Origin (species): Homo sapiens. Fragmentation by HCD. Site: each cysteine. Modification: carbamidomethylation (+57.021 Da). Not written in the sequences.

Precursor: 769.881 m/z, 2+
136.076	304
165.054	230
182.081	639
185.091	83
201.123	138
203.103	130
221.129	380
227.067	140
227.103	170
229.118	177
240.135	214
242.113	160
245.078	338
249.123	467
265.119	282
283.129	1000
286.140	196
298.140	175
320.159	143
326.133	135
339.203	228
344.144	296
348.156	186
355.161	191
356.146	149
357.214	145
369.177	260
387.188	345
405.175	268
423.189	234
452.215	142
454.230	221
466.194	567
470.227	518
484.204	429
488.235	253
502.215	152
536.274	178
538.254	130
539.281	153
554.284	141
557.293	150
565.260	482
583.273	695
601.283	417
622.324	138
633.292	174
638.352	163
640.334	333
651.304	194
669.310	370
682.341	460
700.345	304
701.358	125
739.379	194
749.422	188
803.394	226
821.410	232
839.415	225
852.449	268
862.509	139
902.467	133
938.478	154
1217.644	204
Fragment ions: 136.08 imm(Y), 182.08 y1, 185.09 internal TT-H2O, 201.12 internal TV, 203.10 internal TT, 227.07 b2-H2O, 229.12 internal ID, 245.08 b2, 265.12 y2-H2O, 283.13 y2, 286.14 internal GID, 326.13 b3-H2O, 344.14 b3, 357.21 internal VGTV, 387.19 internal DLGT, 423.19 y4-H2O, 484.20 b5-H2O, 502.22 b5, 536.27 y5-H2O, 554.28 y5, 583.27 b6-H2O, 601.28 b6, 651.30 y6-H2O, 669.31 y6, 682.34 b7-H2O, 700.35 b7, 821.41 y8-H2O, 839.42 y8, 852.45 b9-H2O, 938.48 y9
Proposed sequence: EDVGTVVGIDLGTTY
Confidence: almost certain
Also possible: none in contention
Chemical formula: C67H107N15O26; Cleavages seen: 9 of 14; Protein: Endoplasmic reticulum chaperone BiP (HSPA5, P11021); Position in protein: 25-39; Species: Homo sapiens; Precursor neutral mass: 1537.747 Da; Residues the ladder does not order: E1-D2, G4-T5, G8-I9, L11-T13